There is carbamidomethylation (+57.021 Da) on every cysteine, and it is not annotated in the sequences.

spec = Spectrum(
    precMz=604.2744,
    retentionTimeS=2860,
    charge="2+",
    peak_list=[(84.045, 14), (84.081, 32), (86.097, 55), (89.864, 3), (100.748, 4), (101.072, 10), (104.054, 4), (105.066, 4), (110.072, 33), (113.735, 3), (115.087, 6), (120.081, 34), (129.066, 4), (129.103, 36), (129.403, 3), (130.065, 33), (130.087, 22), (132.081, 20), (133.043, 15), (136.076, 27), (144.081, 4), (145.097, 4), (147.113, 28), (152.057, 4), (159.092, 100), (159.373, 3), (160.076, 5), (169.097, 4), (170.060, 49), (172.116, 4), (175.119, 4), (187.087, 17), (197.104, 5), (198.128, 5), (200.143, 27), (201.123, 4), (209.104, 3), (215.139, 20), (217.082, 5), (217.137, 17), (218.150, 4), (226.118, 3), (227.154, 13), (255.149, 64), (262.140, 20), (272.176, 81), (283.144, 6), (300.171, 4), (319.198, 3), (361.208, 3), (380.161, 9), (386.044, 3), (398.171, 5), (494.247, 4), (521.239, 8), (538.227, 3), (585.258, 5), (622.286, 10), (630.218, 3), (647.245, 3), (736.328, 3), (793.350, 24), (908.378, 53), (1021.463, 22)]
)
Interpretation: WLDGNTCVDK [0.99]
Modified residues: only the fixed ones
Calculated mass: 1206.5339 Da
Mass error: +0.3 ppm
Bonds covered: 9 of 9
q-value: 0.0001
Peak annotations: [(147.113, "y1+"), (262.140, "y2+"), (361.208, "y3+"), (521.239, "y4+"), (622.286, "y5+"), (736.328, "y6+"), (793.350, "y7+"), (908.378, "y8+"), (1021.463, "y9+"), (300.171, "b2+"), (129.103, "y1-H2O+"), (130.087, "y1-NH3+"), (272.176, "a2+"), (84.081, "Imm-K-NH3"), (86.097, "Imm-L/I"), (133.043, "Imm-C(cam)"), (159.092, "Imm-W")]

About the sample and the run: The digest was prepared with trypsin. The instrument in this experiment was Q Exactive.